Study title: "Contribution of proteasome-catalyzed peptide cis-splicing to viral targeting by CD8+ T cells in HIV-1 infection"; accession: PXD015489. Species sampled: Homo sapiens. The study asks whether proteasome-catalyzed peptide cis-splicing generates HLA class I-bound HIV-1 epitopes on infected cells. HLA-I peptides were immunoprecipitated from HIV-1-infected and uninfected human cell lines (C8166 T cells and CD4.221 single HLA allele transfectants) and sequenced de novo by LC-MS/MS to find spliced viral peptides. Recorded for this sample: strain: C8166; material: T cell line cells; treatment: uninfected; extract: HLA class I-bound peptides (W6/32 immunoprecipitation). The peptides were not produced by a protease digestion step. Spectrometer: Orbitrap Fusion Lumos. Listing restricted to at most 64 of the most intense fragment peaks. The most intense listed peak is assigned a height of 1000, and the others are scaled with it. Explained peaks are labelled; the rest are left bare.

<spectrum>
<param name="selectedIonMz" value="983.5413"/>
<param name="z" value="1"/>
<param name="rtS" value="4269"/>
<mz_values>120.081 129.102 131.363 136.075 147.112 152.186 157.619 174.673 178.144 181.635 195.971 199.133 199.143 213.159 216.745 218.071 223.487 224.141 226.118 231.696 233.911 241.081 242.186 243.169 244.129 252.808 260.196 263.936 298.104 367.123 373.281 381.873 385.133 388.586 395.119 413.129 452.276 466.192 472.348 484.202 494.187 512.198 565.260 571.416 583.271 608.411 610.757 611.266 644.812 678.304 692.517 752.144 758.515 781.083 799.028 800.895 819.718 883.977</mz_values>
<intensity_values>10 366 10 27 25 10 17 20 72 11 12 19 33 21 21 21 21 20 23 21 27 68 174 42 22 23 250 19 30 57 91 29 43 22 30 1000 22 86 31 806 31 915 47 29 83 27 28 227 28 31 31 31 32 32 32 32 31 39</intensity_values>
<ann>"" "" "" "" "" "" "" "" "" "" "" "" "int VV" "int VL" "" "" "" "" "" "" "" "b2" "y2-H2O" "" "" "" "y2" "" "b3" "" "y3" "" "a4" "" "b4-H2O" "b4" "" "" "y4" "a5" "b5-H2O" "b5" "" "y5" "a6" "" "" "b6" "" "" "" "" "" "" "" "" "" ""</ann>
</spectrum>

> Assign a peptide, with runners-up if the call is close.
1. [Gln->pyro-Glu]-QEGDVVLKI, 0.99

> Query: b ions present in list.
b2, b3, b4, b5 and b6.

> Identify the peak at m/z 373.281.
Ion y3 is the peak at m/z 373.281: the last 3 residues (LKI), charge 1+.